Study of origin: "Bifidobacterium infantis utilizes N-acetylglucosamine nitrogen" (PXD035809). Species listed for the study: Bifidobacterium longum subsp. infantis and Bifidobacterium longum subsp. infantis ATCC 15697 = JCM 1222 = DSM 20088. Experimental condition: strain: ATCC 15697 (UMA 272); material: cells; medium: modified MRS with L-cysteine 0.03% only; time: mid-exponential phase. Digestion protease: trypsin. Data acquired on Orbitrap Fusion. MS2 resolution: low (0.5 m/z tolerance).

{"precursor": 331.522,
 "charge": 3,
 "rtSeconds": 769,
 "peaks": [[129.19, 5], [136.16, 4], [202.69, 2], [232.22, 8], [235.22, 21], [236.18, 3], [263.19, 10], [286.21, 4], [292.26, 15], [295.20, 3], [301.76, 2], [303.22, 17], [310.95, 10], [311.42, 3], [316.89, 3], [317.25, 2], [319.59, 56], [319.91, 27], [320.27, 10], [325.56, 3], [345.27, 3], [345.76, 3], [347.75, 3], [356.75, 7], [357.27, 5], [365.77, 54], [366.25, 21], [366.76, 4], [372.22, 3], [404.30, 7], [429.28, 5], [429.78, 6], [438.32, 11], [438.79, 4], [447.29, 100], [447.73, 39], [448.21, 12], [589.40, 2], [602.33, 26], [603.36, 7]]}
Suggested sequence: VYKPTTAGR
Est. probability: 0.99
Other candidates: none
PTMs: none; Theoretical neutral mass: 991.5451 Da; Explained intensity: 53%; Bonds covered: 6 of 8; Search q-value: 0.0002; Measured neutral mass: 991.544 Da
Fragment matches:
imm(Y) 136.16
y4++ 202.69
y2 232.22
a2 235.22
b2 263.19
b5++ 295.20
y6++ 301.76
y3 303.22
b6++ 345.76
y7++ 365.77
y4 404.30
y8-H2O++ 438.32
y8++ 447.29
b5 589.40
y6 602.33
y6 isotope 603.36